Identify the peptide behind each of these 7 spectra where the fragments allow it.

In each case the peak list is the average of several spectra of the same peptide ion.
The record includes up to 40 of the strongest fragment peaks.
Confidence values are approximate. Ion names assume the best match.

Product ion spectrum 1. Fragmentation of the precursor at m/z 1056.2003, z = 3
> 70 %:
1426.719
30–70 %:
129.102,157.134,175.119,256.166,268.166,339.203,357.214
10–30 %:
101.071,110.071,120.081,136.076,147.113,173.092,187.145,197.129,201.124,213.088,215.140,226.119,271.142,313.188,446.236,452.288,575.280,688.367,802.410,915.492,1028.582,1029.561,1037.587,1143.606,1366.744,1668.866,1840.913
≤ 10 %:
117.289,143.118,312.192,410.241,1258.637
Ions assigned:
  175.12 y_1 +R
  446.24 y_4 +GVD
  575.28 y_5 +E
  688.37 y_6 +L
  802.41 y_7 +N
  915.49 y_8 +L
  1028.58 y_9 +L
  1143.61 y_10 +D
  1258.64 y_11 +D
  1426.72 y_13 +PA
  1668.87 y_15 +NK
  1840.91 y_17 +GD
  256.17 b_3 +ALA
  357.21 b_4 +T
  339.20 b_4-H2O
  452.29 b_5-H2O
  157.13 a_2
  173.09 internal AT
  187.15 internal TI-CO
  197.13 internal TI-H2O
  201.12 internal SL
  215.14 internal TI
  271.14 internal AQA
  313.19 internal IAQ
  101.07 imm Q
Potential peptides: {"ALATIAQAQEESLGDNKPADDLLNLEGVDR": 0.90}
Order taken from the database: A1-A3, I5-L13, G14-D15, N16-K17, P18-A19, G27-D29

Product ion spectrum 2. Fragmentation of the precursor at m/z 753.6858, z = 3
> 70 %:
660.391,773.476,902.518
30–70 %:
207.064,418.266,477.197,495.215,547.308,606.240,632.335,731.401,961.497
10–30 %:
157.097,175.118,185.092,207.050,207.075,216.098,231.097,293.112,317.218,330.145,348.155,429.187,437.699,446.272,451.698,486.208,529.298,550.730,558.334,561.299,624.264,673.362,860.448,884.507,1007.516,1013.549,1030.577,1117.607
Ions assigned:
  317.22 y_3 +GIK
  418.27 y_4 +T
  547.31 y_5 +E
  660.39 y_6 +L
  773.48 y_7 +L
  902.52 y_8 +E
  1030.58 y_9 +Q
  1117.61 y_10 +S
  529.30 y_5-H2O
  884.51 y_8-H2O
  1013.55 y_9-NH3
  157.10 internal PS-CO
  185.09 internal PS
  216.10 internal SQ
  231.10 internal ET
  293.11 internal YE
  330.15 internal NSQ
  348.16 internal PSY
  477.20 internal PSYE
  606.24 internal PSYEE
Potential peptides: {"AAPSYEELS[Phospho]NSQELLETGIK": 0.40, "AAPS[Phospho]YEELSNSQELLETGIK": 0.30, "AAPSY[Phospho]EELSNSQELLETGIK": 0.15, "another sequence or form": 0.15}
The doubt is over which residue is modified.

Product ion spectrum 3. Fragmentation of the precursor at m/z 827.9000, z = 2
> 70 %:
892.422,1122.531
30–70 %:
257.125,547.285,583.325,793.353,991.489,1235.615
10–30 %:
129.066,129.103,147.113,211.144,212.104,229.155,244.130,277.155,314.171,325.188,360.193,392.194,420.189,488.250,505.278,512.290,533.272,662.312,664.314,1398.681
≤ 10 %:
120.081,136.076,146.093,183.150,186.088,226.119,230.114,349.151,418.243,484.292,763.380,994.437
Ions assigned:
  147.11 y_1 +K
  418.24 y_3 +RD
  547.29 y_4 +E
  662.31 y_5 +D
  793.35 y_6 +M
  892.42 y_7 +V
  991.49 y_8 +V
  1122.53 y_9 +M
  1235.62 y_10 +L
  1398.68 y_11 +Y
  129.07 b_2 +AG
  257.13 b_3 +Q
  420.19 b_4 +Y
  533.27 b_5 +L
  664.31 b_6 +M
  763.38 b_7 +V
  129.10 y_1-H2O
  244.13 y_2-H2O
  392.19 a_4
  505.28 a_5
  186.09 internal GQ
  277.16 internal YL
  349.15 internal GQY
  136.08 imm Y
Potential peptides: {"AGQYLMVVMDERDK": 0.99}
Order taken from the database: A1-G2, R12-D13

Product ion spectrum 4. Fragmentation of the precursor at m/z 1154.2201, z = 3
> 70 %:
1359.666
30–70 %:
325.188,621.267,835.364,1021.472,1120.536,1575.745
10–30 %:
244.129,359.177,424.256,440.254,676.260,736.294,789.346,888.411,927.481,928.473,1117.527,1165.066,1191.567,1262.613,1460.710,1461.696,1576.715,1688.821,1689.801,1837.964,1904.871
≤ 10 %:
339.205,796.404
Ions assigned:
  621.27 y_5
  736.29 y_6 +D
  835.36 y_7 +V
  1021.47 y_9 +SV
  1120.54 y_10 +V
  1191.57 y_11 +A
  1262.61 y_12 +A
  1359.67 y_13 +P
  1460.71 y_14 +T
  1575.75 y_15 +D
  1688.82 y_16 +L
  1904.87 y_18 +SE
  676.26 b_6
  789.35 b_7 +I
  888.41 b_8 +V
  1117.53 b_11 +SAA
  339.21 internal PAAV
  440.25 internal P[Oxidation]QVV
  1461.70 y_14 iso1
  1689.80 y_16 iso1
Potential peptides: {"ADEQTMIVSAAP[Oxidation]QVVSELDTPAAVSVVDGEEMR": 0.80, "ADEQTM[Oxidation]IVSAAPQVVSELDTPAAVSVVDGEEMR": 0.20}
The doubt is over which residue is modified.

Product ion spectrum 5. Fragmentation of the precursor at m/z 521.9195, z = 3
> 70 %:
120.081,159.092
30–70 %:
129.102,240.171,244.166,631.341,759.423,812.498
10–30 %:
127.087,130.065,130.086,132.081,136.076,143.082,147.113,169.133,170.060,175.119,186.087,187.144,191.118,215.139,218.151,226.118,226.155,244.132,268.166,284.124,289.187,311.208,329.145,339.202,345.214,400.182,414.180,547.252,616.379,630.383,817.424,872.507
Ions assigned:
  147.11 y_1 +K
  244.17 y_2 +P
  345.21 y_3 +T
  631.34 y_6 +GQT
  817.42 y_7 +W
  143.08 b_2 +AA
  329.15 b_4 +DA
  400.18 b_5 +A
  547.25 b_6 +F
  129.10 y_1-H2O
  130.09 y_1-NH3
  226.16 y_2-H2O
  186.09 internal GQ
  120.08 imm F
  159.09 imm W
Potential peptides: {"AADAAFAEWGQTTPK": 0.99}
Order taken from the database: D3-A4, A7-E8, G10-T12

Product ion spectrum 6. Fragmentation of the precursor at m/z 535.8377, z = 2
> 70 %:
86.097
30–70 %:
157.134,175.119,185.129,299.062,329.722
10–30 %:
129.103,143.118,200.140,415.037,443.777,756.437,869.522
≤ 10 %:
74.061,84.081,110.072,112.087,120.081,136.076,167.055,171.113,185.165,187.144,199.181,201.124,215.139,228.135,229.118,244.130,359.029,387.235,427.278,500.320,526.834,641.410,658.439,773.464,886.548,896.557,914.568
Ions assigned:
  175.12 y_1 +R
  658.44 y_5
  329.72 y_5^2
  773.46 y_6 +D
  387.24 y_6^2
  886.55 y_7 +L
  443.78 y_7^2
  500.32 y_8^2 +L
  185.13 b_2 +AL
  896.56 b_8
  427.28 y_3-NH3
  641.41 y_5-NH3
  756.44 y_6-NH3
  869.52 y_7-NH3
  157.13 a_2
  526.83 p-H2O^2
  187.14 internal TL-CO
  201.12 internal LD-CO
  215.14 internal TL
  229.12 internal LD
  74.06 imm T
  86.10 imm L/I
  112.09 imm R-NH3
Potential peptides: {"ALLDTLLRR": 0.99}
Order taken from the database: T5-R8

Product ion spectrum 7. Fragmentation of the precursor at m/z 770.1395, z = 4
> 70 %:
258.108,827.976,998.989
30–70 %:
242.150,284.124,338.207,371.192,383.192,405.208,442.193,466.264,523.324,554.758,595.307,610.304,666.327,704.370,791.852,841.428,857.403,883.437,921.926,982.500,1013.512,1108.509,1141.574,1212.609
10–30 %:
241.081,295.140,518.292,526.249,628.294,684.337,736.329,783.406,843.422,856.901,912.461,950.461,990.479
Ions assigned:
  405.21 y_3 +TER
  518.29 y_4 +I
  704.37 y_5 +W
  841.43 y_6 +H
  912.46 y_7 +A
  1013.51 y_8 +T
  1141.57 y_9 +Q
  1212.61 y_10 +A
  950.46 y_16^2
  998.99 y_17^2 +P
  666.33 y_17^3
  523.32 b_6
  883.44 b_9 +AC[Carbamidomethyl]E
  982.50 b_10 +V
  990.48 y_17-NH3^2
  442.19 internal PSQE
  684.34 internal PLLAC[Carbamidomethyl]E
Potential peptides: {"AGAPLLAC[Carbamidomethyl]EVVPSQEETLAQTAHWITER": 0.90}
Order taken from the database: A1-L6, A7-E9, S13-L18, T26-R28

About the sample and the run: Species sampled: Escherichia coli. Fragmentation method: HCD.